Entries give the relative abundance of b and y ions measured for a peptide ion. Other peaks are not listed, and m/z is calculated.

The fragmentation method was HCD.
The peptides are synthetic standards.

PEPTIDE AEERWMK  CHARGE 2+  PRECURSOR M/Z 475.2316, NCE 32
147.113/100.0 y1
749.376/60.6 y5
803.350/47.8 b6
486.231/31.2 b4
672.310/30.6 b5
201.087/29.5 b2
878.419/26.0 y6
375.192/14.7 y5^2+
439.713/13.9 y6^2+
278.153/7.1 y2

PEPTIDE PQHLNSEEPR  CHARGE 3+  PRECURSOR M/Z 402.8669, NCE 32
272.172/100.0 y2
363.178/66.1 b3
617.289/45.8 y5
401.214/39.2 y3
530.257/28.2 y4
175.119/28.1 y1
731.332/27.4 y6
295.656/24.8 b5^2+
226.119/11.5 b2
844.416/10.8 y7
476.262/10.7 b4
339.172/8.4 b6^2+
182.092/5.5 b3^2+
366.170/4.4 y6^2+
590.305/3.8 b5
136.589/3.7 y2^2+
238.634/3.6 b4^2+
677.337/3.6 b6
491.241/2.3 y8^2+
403.693/1.5 b7^2+
806.379/0.8 b7

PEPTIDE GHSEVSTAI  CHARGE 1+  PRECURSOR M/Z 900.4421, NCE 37
195.088/100.0 b2
282.120/39.5 b3
411.162/36.3 b4
510.231/16.2 b5

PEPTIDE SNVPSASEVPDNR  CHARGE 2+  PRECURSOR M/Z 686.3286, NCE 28
536.257/100.0 y10^2+
1071.506/75.0 y10
202.082/72.3 b2
501.242/34.0 y4
301.151/19.0 b3
289.162/15.4 y2
816.385/14.0 y7
585.791/12.3 y11^2+
974.454/10.3 y9
600.310/9.6 y5
887.422/8.2 y8
729.353/5.3 y6
871.416/3.3 b9
556.273/2.3 b6
772.347/1.6 b8
1170.575/1.5 y11
643.305/1.0 b7
398.203/1.0 b4
175.119/0.8 y1
404.189/0.8 y3
444.215/0.5 y8^2+
485.235/0.3 b5
1083.495/0.2 b11

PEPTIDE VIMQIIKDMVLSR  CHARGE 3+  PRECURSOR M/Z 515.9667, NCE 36
848.466/100.0 y7
961.550/81.6 y8
720.371/74.9 y6
605.344/47.3 y5
1074.634/46.4 y9
667.370/43.9 y11^2+
213.160/36.5 b2
375.235/25.7 y3
474.303/22.4 y4
175.119/21.6 y1
424.737/18.2 y7^2+
723.912/12.9 y12^2+
262.151/12.2 y2
537.821/10.5 y9^2+
1202.693/9.0 y10
481.279/7.7 y8^2+
601.850/6.7 y10^2+
941.549/6.1 b8
1072.589/3.3 b9
472.259/2.7 b4
344.200/2.2 b3

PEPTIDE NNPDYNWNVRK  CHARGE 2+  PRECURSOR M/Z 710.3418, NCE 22
596.299/100.0 y9^2+
1191.591/29.9 y9
229.093/21.1 b2
653.320/8.9 y10^2+
816.448/7.7 y6
441.173/5.9 b4
637.289/2.7 b10^2+
516.325/2.7 y4
303.214/2.4 y2
147.113/1.9 y1

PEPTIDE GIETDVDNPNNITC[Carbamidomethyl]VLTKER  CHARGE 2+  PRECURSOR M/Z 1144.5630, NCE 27
1444.758/100.0 y12
779.904/53.7 y13^2+
1558.801/50.1 y13
1006.535/48.9 y8
886.952/48.4 y15^2+
730.325/32.8 b7
533.304/31.2 y4
1059.510/29.3 y18^2+
994.989/24.3 y17^2+
646.388/22.2 y5
615.298/21.8 b6
1673.828/21.7 y14
175.119/21.5 y1
432.257/18.5 y3
1119.619/17.9 y9
1233.662/17.0 y10
304.162/16.5 y2
516.230/15.8 b5
722.882/15.3 y12^2+
905.487/15.0 y7
844.368/14.3 b8
837.417/11.9 y14^2+
944.465/11.1 y16^2+
745.457/9.6 y6
171.113/7.5 b2
1347.705/7.4 y11
300.155/6.7 b3
401.203/5.4 b4
1055.464/4.7 b10

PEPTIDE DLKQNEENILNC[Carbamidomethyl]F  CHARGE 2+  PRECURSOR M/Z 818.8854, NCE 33
326.117/100.0 y2
440.160/20.9 y3
971.443/14.4 b8
485.272/11.8 b4
1084.527/10.0 b9
166.086/9.8 y1
486.225/9.4 b8^2+
728.357/9.1 b6
857.400/7.9 b7
542.767/7.7 b9^2+
599.309/5.7 b10^2+
599.315/5.7 b5
229.118/5.7 b2
553.244/5.3 y4
1197.611/3.4 b10
429.204/3.0 b7^2+
1311.654/2.5 b11
736.346/1.7 b12^2+
666.328/1.5 y5
364.682/1.2 b6^2+
656.331/1.0 b11^2+
780.371/0.9 y6
909.413/0.7 y7

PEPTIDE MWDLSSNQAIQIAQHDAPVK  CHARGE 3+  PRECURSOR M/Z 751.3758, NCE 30
433.154/100.0 b3
968.000/97.4 y18^2+
853.945/89.3 y16^2+
147.113/70.3 y1
1106.595/63.8 y10
318.127/56.0 b2
865.453/49.1 y8
343.234/44.3 y3
666.357/43.9 y6
1219.679/42.0 y11
978.537/24.8 y9
810.429/23.8 y15^2+
1290.716/19.1 y12
529.298/15.3 y5
414.271/13.5 y4

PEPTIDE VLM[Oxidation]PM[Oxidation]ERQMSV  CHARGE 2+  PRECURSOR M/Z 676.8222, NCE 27
993.449/100.0 y8
360.195/21.4 b3
213.160/19.4 b2
570.746/18.0 y9^2+
497.228/15.8 y8^2+
1140.485/12.0 y9
205.118/4.5 y2
574.767/3.1 b9^2+
618.283/2.8 b10^2+
509.246/2.6 b8^2+
627.288/2.4 y10^2+
749.361/2.4 y6
1148.526/2.4 b9
896.396/2.4 y7
1017.486/2.1 b8
620.318/1.8 y5
336.159/1.3 y3
1253.569/1.1 y10

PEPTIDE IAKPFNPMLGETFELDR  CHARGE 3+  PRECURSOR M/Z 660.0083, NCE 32
966.453/100.0 y8
384.724/63.4 b7^2+
671.388/59.1 b6
1079.537/56.3 y9
780.389/39.5 y6
679.341/34.5 y5
532.273/25.4 y4
175.119/24.6 y1
899.481/21.5 b8
403.230/19.1 y3
909.431/15.4 y7
185.128/9.6 b2
336.197/9.3 b6^2+
290.146/5.6 y2
897.448/4.9 y15^2+
450.244/4.4 b8^2+
1307.630/3.9 y11
1210.577/3.8 y10
1012.565/2.8 b9
340.174/2.4 y5^2+
1069.586/2.3 b10
557.345/2.0 b5
313.223/1.9 b3
390.698/1.7 y6^2+
506.786/1.6 b9^2+
410.276/1.6 b4
1198.629/1.5 b11
768.440/1.5 b7
932.967/1.2 y16^2+
535.297/0.7 b10^2+
650.342/0.5 b12^2+
599.818/0.4 b11^2+

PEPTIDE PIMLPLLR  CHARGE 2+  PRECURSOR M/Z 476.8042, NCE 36
742.464/100.0 y6
211.144/53.8 b2
498.340/51.3 y4
855.548/31.4 y7
611.424/23.1 y5
175.119/21.3 y1
342.185/15.4 b3
455.269/4.4 b4
288.203/3.0 y2
401.287/1.6 y3
249.674/1.3 y4^2+
428.278/0.6 y7^2+

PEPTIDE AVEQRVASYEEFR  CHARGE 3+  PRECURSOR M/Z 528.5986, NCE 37
707.341/100.0 y11^2+
322.187/46.9 y2
642.820/46.0 y10^2+
171.113/23.9 b2
175.119/20.6 y1
830.368/19.6 y6
580.273/17.2 y4
451.230/17.0 y3
901.405/17.0 y7
584.315/13.1 b5
1000.473/11.3 y8
743.336/11.1 y5
756.876/10.6 y12^2+
578.791/6.7 y9^2+
841.453/3.4 b8
292.661/3.4 b5^2+
683.383/2.7 b6
754.421/2.6 b7
226.119/1.4 y3^2+
300.155/1.0 b3
372.172/0.8 y5^2+